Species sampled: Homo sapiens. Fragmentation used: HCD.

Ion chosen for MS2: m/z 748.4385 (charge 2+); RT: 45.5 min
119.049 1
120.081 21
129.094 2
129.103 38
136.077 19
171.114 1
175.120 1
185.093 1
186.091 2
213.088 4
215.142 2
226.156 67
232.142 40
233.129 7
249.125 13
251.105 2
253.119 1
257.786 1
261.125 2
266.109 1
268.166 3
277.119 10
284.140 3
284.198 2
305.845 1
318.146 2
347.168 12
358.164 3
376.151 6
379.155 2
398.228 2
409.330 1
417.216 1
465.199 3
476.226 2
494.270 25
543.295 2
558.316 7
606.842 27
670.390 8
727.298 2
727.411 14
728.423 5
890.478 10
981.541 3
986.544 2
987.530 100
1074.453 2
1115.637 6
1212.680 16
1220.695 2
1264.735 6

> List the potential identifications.
#1 LGIPKPYGPIIN[+0.9840]GR (confidence 99%)

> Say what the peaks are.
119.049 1 ?
120.081 21 ?
129.094 2 ?
129.103 38 ?
136.077 19 Y immonium
171.114 1 b2
175.120 1 y1
185.093 1 ?
186.091 2 ?
213.088 4 ?
215.142 2 ?
226.156 67 PK internal
232.142 40 y2
233.129 7 PY-CO internal
249.125 13 ?
251.105 2 ?
253.119 1 ?
257.786 1 ?
261.125 2 PY internal
266.109 1 ?
268.166 3 GIP internal
277.119 10 ?
284.140 3 ?
284.198 2 b3
305.845 1 ?
318.146 2 PYG internal
347.168 12 y3
358.164 3 ?
376.151 6 ?
379.155 2 ?
398.228 2 ?
409.330 1 ?
417.216 1 ?
465.199 3 ?
476.226 2 ?
494.270 25 y9++
543.295 2 PKPYG internal
558.316 7 y10++
606.842 27 y11++
670.390 8 y6
727.298 2 ?
727.411 14 y7
728.423 5 ?
890.478 10 y8
981.541 3 ?
986.544 2 ?
987.530 100 y9
1074.453 2 ?
1115.637 6 y10
1212.680 16 y11
1220.695 2 ?
1264.735 6 b12